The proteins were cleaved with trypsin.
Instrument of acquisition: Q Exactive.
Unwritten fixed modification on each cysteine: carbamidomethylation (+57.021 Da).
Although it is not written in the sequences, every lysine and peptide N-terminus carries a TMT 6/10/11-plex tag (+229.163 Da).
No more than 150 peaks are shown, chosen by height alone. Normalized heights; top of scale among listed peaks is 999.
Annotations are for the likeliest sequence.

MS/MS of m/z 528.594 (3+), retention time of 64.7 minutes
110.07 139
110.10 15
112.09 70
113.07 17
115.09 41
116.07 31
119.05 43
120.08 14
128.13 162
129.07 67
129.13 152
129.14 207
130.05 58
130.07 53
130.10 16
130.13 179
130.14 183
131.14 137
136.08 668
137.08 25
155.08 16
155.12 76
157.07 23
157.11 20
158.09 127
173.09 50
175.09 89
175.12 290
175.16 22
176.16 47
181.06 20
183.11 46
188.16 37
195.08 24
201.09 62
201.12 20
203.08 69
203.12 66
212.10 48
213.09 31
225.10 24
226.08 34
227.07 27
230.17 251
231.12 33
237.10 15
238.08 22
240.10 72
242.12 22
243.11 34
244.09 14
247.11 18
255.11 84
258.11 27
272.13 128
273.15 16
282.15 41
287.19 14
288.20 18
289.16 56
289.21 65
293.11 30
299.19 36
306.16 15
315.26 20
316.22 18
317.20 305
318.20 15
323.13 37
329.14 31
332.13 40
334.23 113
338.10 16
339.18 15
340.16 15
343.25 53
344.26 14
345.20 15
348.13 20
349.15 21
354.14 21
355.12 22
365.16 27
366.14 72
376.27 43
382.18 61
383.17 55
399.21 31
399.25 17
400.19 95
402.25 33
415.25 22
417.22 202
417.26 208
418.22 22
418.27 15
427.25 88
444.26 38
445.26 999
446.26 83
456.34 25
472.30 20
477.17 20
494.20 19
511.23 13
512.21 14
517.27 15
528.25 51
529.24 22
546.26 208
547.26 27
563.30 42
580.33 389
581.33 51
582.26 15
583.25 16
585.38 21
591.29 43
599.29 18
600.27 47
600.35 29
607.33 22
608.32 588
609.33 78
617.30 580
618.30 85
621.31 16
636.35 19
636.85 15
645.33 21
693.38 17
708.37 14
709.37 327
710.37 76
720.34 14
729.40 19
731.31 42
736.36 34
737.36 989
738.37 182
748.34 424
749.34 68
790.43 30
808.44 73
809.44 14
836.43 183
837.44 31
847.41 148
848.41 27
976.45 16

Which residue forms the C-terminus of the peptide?
The residue is arginine (R).

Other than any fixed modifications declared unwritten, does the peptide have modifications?
No reportable modification.

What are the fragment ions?
112.09 = Imm-R-NH3, 128.13 = reporter, 129.13 = reporter, 129.14 = reporter, 130.13 = reporter, 130.14 = reporter, 131.14 = reporter, 136.08 = Imm-Y, 137.08 = Imm-Y 13C, 157.11 = y1-H2O, 158.09 = y1-NH3, 173.09 = internal-AE-CO, 175.09 = internal-MA-CO, 175.12 = y1, 201.09 = internal-AE, 203.08 = internal-MA, 203.12 = internal-VM-CO, 230.17 = tag ion, 231.12 = internal-VM, 240.10 = internal-EQ-H2O, 243.11 = internal-QN, 258.11 = internal-EQ, 272.13 = y2-NH3, 289.16 = y2, 289.21 = a1, 293.11 = internal-YE, 317.20 = b1, 318.20 = b1 13C, 329.14 = internal-AEQ, 332.13 = internal-MAE, 399.21 = y3-H2O, 400.19 = y3-NH3, 417.22 = y3, 417.26 = a2, 418.22 = y3 13C, 418.27 = a2 13C, 427.25 = b2-H2O, 445.26 = b2, 446.26 = b2 13C, 528.25 = y4-H2O, 546.26 = y4, 547.26 = y4 13C, 580.33 = a3, 581.33 = a3 13C, 591.29 = b3-NH3, 599.29 = y5-H2O, 600.27 = y5-NH3, 608.32 = b3, 609.33 = b3 13C, 617.30 = y5, 618.30 = y5 13C, 709.37 = a4, 710.37 = a4 13C, 720.34 = b4-NH3, 731.31 = y6-NH3, 737.36 = b4, 738.37 = b4 13C, 748.34 = y6, 749.34 = y6 13C, 808.44 = a5, 809.44 = a5 13C, 836.43 = b5, 837.44 = b5 13C, 847.41 = y7, 848.41 = y7 13C, 976.45 = y8

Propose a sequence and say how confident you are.
SQYEVMAEQNR [0.99]

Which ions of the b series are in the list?
b1, b2, b3, b4 and b5.

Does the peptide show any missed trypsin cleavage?
It has none.